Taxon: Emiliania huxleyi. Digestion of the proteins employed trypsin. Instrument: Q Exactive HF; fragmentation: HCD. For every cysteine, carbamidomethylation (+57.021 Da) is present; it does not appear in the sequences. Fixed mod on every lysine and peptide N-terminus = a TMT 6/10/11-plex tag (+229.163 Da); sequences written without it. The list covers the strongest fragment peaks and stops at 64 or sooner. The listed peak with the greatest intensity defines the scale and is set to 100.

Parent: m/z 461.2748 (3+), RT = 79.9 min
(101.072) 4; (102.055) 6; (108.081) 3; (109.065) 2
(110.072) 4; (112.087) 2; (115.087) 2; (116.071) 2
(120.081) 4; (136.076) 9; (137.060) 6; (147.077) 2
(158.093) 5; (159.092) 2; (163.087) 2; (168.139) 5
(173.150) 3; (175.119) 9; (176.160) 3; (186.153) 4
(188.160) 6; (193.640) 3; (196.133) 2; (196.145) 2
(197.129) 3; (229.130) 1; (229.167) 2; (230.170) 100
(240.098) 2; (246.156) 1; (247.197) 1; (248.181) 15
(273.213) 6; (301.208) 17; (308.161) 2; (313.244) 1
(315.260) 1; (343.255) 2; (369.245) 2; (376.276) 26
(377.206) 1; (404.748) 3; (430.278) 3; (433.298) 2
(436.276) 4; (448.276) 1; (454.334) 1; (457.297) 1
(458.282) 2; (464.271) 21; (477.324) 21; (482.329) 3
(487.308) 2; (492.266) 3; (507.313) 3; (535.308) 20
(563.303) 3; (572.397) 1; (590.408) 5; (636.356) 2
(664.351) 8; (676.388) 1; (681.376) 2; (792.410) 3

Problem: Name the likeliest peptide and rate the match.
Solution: AYAEQLTK (99%)

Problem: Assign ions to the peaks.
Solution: {"y1": 376.276, "y2": 477.324, "y3": 590.408, "b1": 301.208, "b2": 464.271, "b3": 535.308, "b4": 664.351, "b5": 792.410, "y3-H2O": 572.397, "a1": 273.213, "a2": 436.276, "a3": 507.313, "a4": 636.356, "imm. Q": 101.072, "imm. E": 102.055, "imm. Y": 136.076, "whole tag": 230.170}

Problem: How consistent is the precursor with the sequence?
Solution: That is an error of +0.5 ppm, since the calculated m/z is 461.2746.

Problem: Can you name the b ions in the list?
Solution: b1, b2, b3, b4 and b5.

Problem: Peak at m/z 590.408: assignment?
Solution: You are looking at y3 at m/z 590.408, which corresponds to the last 3 residues (LTK), charge 1+.

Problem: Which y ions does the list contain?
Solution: y1, y2 and y3.